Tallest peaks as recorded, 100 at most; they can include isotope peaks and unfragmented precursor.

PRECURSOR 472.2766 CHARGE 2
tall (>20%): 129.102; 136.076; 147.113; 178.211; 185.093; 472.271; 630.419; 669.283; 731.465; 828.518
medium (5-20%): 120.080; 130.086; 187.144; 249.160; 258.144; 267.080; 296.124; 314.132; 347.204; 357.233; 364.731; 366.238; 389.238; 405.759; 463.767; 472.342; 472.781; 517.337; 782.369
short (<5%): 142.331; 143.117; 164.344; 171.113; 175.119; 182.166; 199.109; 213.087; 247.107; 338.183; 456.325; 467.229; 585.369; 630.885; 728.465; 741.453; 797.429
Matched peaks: 129.102 [y1-H2O], 130.086 [y1-NH3], 147.113 [y1], 171.113 [int(PT-CO)], 185.093 [a2], 199.109 [int(PT)], 213.087 [b2], 258.144 [y2-H2O], 296.124 [b3-H2O], 314.132 [b3], 357.233 [y6-H2O++], 366.238 [y6++], 389.238 [y3], 405.759 [y7-H2O++], 463.767 [precursor-NH3++], 517.337 [y4], 630.419 [y5], 731.465 [y6], 797.429 [b7], 828.518 [y7]
Possible sequences:
* DPTIKIEK (confidence 0.98)
PTMs: none; Mass error: +0.1 ppm; Organism: Trichoplusia ni

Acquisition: The study covers Spodoptera frugiperda and Trichoplusia ni. The sample: strain: High Five; material: cells; extract: tryptic peptides, high pH reversed-phase prefractionated; method: MaxQuant Andromeda peak list, HCD FTMS. Digested with trypsin. Fragment m/z values are singly charged equivalents where a charge could be assigned, and as recorded otherwise.